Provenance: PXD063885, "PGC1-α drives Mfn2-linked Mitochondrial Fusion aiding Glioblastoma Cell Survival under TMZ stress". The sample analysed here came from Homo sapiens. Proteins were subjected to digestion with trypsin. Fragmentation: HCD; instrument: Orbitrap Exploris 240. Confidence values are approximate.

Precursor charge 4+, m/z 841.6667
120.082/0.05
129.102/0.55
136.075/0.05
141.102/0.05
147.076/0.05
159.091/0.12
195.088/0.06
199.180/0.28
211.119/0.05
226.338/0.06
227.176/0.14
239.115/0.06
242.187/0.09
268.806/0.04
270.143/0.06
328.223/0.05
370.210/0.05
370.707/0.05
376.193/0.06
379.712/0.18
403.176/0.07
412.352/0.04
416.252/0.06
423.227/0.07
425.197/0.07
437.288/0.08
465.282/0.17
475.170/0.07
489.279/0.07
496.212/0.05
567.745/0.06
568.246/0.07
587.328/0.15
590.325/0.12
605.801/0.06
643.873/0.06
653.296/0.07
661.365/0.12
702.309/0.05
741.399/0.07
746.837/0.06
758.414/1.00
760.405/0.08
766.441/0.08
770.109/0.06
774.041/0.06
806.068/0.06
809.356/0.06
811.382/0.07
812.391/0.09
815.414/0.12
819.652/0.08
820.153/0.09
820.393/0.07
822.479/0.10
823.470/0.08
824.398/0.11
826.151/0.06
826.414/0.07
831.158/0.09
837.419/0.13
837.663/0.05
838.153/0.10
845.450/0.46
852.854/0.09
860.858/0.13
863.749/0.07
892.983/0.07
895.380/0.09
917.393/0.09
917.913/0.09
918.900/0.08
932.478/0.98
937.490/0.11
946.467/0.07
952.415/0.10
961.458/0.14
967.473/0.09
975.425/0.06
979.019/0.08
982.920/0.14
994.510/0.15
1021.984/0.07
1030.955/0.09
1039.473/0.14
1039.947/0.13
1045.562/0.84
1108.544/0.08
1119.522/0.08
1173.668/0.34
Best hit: IITHPNFNGNTLDNDIM[+15.9949]LIKLSSPATLNSR plus a calcium ion in place of two protons (+37.947 Da), site not determined
Match confidence: 0.90
Close rivals: none close
Source protein: Trypsin (P00761); Location: 78-107
Fragment assignments: 758.414 y7, 932.478 y9, 1045.562 y10, 845.450 y8, 1173.668 y11, 199.180 a2, 379.712 y7^2, 465.282 b4, 587.328 y11^2, 994.510 b9, 1039.473 b18^2, 982.920 b17^2, 227.176 b2, 837.419 prec-17^4, 590.325 y5, 661.365 y6, 937.490 b8, 242.187 internal-IK, 852.854 b15^2, 1030.955 b18-17^2, 437.288 a4, 1108.544 b10, 489.279 y4, 741.399 y7-17, 423.227 y8^2, 376.193 y3, 643.873 y12^2, 270.143 internal-PAT, 239.115 internal-TH, 416.252 internal-KLSS, 837.663 prec-17^4 M+1, 120.082 F immonium, 211.119 internal-TH-28, 328.223 b3, 370.707 y7-18^2